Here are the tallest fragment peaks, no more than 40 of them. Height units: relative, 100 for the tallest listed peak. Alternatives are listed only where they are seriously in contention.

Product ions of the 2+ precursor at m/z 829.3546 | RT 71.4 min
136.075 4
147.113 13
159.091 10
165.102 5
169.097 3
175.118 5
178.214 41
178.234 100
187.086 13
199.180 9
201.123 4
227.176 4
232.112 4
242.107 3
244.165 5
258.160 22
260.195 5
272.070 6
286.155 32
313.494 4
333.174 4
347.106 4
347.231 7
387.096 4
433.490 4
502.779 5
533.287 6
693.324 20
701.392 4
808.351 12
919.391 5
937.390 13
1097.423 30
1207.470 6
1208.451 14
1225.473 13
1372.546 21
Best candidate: VWFQC[+57.0215]EDC[+57.0215]GESLK - almost certain
Modifications: carbamidomethylation on C5 and carbamidomethylation on C8 | Formula: C71H104N18O24S2 | Error: +2.1 ppm | Intensity explained: 50% | Bond coverage: 10 of 12 | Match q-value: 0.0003 | Observed mass: 1656.695 Da | Residues whose order the peaks leave open: V1-W2, G9-E10
Peak assignments:
| m/z | ion |
|---|---|
| 147.113 | y1 |
| 159.091 | Imm-W |
| 201.123 | internal SL |
| 258.160 | a2 |
| 260.195 | y2 |
| 286.155 | b2 |
| 347.231 | y3 |
| 533.287 | y5 |
| 693.324 | y6 |
| 808.351 | y7 |
| 919.391 | y8-18 |
| 937.390 | y8 |
| 1097.423 | y9 |
| 1207.470 | y10-18 |
| 1208.451 | y10-17 |
| 1225.473 | y10 |
| 1372.546 | y11 |

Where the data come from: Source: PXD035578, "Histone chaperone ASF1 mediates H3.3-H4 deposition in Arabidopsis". The material is from Arabidopsis thaliana. Sample conditions: strain: Col-0; method: IP-MS, 140 min gradient, Orbitrap. Cleaved with trypsin. Fragmentation was done with HCD.